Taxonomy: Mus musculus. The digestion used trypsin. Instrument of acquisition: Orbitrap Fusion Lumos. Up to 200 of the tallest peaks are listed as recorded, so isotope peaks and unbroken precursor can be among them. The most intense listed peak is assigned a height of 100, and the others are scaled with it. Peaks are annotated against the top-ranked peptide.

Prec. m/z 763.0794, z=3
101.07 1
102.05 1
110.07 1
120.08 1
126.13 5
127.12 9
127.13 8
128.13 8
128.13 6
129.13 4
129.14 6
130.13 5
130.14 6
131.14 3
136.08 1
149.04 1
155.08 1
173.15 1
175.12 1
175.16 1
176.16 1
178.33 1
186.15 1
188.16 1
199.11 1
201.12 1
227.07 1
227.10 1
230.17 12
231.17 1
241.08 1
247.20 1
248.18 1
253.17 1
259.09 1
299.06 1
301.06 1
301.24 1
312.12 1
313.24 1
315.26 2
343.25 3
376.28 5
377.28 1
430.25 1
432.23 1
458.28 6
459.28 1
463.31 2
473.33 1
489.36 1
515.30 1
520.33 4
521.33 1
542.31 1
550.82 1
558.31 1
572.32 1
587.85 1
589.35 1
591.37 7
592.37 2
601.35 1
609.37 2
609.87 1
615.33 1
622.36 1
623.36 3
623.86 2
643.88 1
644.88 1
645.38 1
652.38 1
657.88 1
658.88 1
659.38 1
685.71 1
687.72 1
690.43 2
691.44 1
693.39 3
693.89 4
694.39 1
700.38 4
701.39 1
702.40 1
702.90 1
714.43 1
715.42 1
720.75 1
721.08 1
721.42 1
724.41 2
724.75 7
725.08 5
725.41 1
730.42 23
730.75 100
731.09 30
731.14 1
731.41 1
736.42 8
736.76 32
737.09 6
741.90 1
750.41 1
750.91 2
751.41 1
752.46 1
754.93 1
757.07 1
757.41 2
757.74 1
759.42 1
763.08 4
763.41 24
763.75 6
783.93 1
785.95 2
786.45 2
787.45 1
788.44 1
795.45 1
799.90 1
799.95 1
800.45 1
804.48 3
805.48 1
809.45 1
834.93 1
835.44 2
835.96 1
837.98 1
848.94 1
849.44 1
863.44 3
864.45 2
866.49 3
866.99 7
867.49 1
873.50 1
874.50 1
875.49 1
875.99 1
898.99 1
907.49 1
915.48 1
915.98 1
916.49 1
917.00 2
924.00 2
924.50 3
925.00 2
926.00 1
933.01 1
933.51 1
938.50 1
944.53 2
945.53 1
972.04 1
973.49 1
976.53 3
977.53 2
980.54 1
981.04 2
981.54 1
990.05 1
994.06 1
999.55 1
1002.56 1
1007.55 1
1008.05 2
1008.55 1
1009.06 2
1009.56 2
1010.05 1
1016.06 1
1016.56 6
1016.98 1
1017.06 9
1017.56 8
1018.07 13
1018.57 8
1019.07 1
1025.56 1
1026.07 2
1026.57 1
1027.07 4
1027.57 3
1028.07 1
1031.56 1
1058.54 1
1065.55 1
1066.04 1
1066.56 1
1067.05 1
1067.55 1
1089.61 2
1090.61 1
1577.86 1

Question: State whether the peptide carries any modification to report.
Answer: Yes, the peptide bears a TMT 6/10/11-plex tag on the N-terminus, phosphorylation on S11 and a TMT 6/10/11-plex tag on K17.

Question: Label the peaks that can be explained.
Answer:
730.42 parent-98^3
230.17 whole tag
127.12 reporter
128.13 reporter
127.13 reporter
591.37 y4
130.14 reporter
458.28 b2
129.14 reporter
128.13 reporter
376.28 y1
130.13 reporter
126.13 reporter
129.13 reporter
520.33 y3
693.89 b11-98^2 M+1
763.08 parent^3
700.38 b5
131.14 reporter
924.50 y16-98^2 M+1
866.49 y15-98^2
623.36 b9^2
693.39 b11-98^2
863.44 b6
343.25 b1
976.53 b7
804.48 y6
463.31 y2
623.86 b9^2 M+1
315.26 a1
944.53 y8-98
690.43 y5
757.41 parent-17^3
924.00 y16-98^2
925.00 y16-98^2 M+2
592.37 y4 M+1
917.00 y15^2 M+3
977.53 b7 M+1
864.45 b6 M+1
1089.61 b8
136.08 immonium Y
873.50 y7-98
805.48 y6 M+1
915.98 y15^2 M+1
915.48 y15^2
945.53 y8-98 M+1
750.41 b12-98^2
459.28 b2 M+1
757.74 parent-17^3 M+1
231.17 whole tag M+1
916.49 y15^2 M+2
1090.61 b8 M+1
515.30 b3
701.39 b5 M+1
521.33 y3 M+1
757.07 parent-18^3
691.44 y5 M+1
849.44 b13^2 M+1
837.98 y14-98^2
874.50 y7-98 M+1
800.45 b13-98^2 M+1
694.39 b11-98^2 M+2
550.82 y9-98^2
572.32 b4
799.95 b13-98^2
377.28 y1 M+1
907.49 b16-98^2
848.94 b13^2
101.07 immonium Q

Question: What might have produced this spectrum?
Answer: (+229.16)-IDGGQYILRAS(+79.97)NVAGSK(+229.16), probability 0.99

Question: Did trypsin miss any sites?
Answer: Missed cleavage count: 1; located after R9.